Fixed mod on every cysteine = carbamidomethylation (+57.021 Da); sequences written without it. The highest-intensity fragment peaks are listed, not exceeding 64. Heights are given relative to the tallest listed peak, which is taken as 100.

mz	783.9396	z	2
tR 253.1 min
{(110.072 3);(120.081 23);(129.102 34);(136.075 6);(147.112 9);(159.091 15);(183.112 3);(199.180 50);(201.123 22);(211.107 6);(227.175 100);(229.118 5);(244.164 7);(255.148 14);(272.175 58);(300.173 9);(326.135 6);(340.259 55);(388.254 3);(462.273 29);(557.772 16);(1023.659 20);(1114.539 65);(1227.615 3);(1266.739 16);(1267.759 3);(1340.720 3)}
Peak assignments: 120.08: Imm-F, 129.10: y1-H2O, 136.08: Imm-Y, 147.11: y1, 199.18: a2, 227.18: b2, 340.26: b3, 462.27: y4, 557.77: y9(2+), 1114.54: y9, 1227.62: y10
Candidate: IIILPFMNYPAFK
Conf.: fairly confident
Competing matches: nothing close
Formula: C79H119N15O16S | Precursor error: -2.1 ppm | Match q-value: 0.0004 | From protein: Succinylglutamate desuccinylase/Aspartoacylase catalytic domain-containing protein (PP_4423, Q88EN1) | Protein positions: 84-96 | Residues the ladder does not order: P5-Y9, P10-F12

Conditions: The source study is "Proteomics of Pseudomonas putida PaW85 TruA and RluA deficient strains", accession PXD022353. The sample analysed here came from Pseudomonas putida KT2440. Protease used: trypsin. MS used: LTQ Orbitrap XL.